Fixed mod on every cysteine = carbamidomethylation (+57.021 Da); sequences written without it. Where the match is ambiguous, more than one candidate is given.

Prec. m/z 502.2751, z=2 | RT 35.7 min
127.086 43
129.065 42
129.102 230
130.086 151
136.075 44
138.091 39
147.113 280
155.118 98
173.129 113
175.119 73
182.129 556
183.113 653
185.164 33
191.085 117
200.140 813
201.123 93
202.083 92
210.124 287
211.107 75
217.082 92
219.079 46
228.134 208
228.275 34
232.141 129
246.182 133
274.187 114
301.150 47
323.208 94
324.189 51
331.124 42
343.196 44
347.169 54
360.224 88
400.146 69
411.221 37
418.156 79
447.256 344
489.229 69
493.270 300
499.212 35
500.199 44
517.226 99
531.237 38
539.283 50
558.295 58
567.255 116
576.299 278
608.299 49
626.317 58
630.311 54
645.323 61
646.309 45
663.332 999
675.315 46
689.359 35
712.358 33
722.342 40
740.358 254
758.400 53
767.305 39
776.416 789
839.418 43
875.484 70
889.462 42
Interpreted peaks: 129.102 is y1-H2O, 130.086 is y1-NH3, 147.113 is y1, 173.129 is internal LS-CO, 183.113 is internal LS-H2O, 200.140 is a2, 201.123 is internal LS, 202.083 is internal SN, 210.124 is b2-H2O, 211.107 is b2-NH3, 217.082 is internal SE, 228.134 is b2, 246.182 is y2, 301.150 is internal SNV, 323.208 is b3-H2O, 324.189 is b3-NH3, 331.124 is internal ESN, 343.196 is y3-NH3, 360.224 is y3, 411.221 is b4-NH3, 418.156 is internal SESN, 447.256 is y4, 493.270 is parent-H2O++, 539.283 is b5-H2O, 558.295 is y5-H2O, 576.299 is y5, 626.317 is b6-H2O, 645.323 is y6-H2O, 646.309 is y6-NH3, 663.332 is y6, 740.358 is b7-H2O, 758.400 is y7-H2O, 776.416 is y7, 875.484 is y8
Suggested sequence: QVLSESNVK
Estimated probability: 99%
Formula: C42H74N12O16; Calculated mass: 1002.5346 Da; Matched intensity: 76%; Bond coverage: 8 of 8; Measured neutral mass: 1002.536 Da

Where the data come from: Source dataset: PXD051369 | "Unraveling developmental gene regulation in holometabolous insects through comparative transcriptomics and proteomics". The sample is from Bombyx mori. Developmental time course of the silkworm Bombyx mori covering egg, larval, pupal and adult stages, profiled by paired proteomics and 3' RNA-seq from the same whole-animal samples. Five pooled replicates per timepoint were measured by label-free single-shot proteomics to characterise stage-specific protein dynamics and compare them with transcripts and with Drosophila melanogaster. Conditions of this sample: material: whole animal; time: egg, freshly laid (white); stage: egg. The sample was digested using trypsin. Fragmentation: HCD; instrument: Orbitrap Exploris 480.